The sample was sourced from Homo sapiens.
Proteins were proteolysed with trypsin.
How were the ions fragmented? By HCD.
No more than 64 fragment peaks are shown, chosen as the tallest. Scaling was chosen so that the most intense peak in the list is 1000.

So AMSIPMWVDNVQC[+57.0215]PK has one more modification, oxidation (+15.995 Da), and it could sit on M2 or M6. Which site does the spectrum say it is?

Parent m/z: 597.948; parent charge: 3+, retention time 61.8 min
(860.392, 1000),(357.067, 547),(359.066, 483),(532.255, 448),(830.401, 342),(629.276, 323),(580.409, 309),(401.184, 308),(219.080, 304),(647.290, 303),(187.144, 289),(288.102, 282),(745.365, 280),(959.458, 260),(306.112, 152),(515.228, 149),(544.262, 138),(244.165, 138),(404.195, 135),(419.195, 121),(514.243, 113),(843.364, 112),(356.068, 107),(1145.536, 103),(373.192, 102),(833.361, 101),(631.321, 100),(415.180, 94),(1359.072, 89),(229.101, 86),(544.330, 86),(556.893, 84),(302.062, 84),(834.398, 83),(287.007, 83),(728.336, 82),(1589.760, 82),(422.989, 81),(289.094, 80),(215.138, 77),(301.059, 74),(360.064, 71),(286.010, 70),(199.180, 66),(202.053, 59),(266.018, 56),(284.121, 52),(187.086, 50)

Position of the modification: M2. Written out: AM[+15.9949]SIPMWVDNVQC[+57.0215]PK. M2 accounts for b2 at 219.080, b3 at 306.112 and b4 at 419.195, which M6 cannot do.

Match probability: 99%
Ions assigned:
| m/z | ion |
|---|---|
| 219.080 | b2 |
| 229.101 | internal-PM |
| 244.165 | y2 |
| 288.102 | b3-H2O |
| 289.094 | internal-QC[+57.0215] |
| 306.112 | b3 |
| 401.184 | b4-H2O |
| 404.195 | y3 |
| 415.180 | internal-PMW |
| 419.195 | b4 |
| 514.243 | y4-H2O |
| 515.228 | y4-NH3 |
| 532.255 | y4 |
| 629.276 | b6-H2O |
| 631.321 | y5 |
| 647.290 | b6 |
| 728.336 | y6-NH3 |
| 745.365 | y6 |
| 833.361 | b7 |
| 843.364 | y7-NH3 |
| 860.392 | y7 |
| 959.458 | y8 |
| 1145.536 | y9 |